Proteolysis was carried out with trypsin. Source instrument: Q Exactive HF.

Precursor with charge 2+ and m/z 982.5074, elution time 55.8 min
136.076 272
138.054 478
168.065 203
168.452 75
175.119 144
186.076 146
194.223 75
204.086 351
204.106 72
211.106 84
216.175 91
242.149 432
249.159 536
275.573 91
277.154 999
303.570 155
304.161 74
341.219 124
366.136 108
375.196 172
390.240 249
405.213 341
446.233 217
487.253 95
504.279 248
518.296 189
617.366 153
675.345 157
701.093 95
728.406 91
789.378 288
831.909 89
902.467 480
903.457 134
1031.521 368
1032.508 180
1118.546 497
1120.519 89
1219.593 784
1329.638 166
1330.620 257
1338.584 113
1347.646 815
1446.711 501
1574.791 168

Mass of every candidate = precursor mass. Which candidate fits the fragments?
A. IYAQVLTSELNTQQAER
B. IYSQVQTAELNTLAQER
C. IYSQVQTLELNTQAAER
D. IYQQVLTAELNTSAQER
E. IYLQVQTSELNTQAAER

It's E: IYLQVQTSELNTQAAER. Matched fragment ions of the b and y series: 4 for A, 3 for B, 9 for C, 6 for D and 17 for E.

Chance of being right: 99%
Explained peaks: 136.076 immonium Y, 175.119 y1, 242.149 int(LQ), 249.159 a2, 277.154 b2, 304.161 y2, 341.219 int(LQV), 375.196 y3, 390.240 b3, 405.213 int(YLQ), 446.233 y4, 504.279 int(YLQV), 518.296 b4, 617.366 b5, 675.345 y6, 728.406 b6-NH3, 789.378 y7, 902.467 y8, 1031.521 y9, 1118.546 y10, 1219.593 y11, 1329.638 y12-H2O, 1330.620 y12-NH3, 1347.646 y12, 1446.711 y13, 1574.791 y14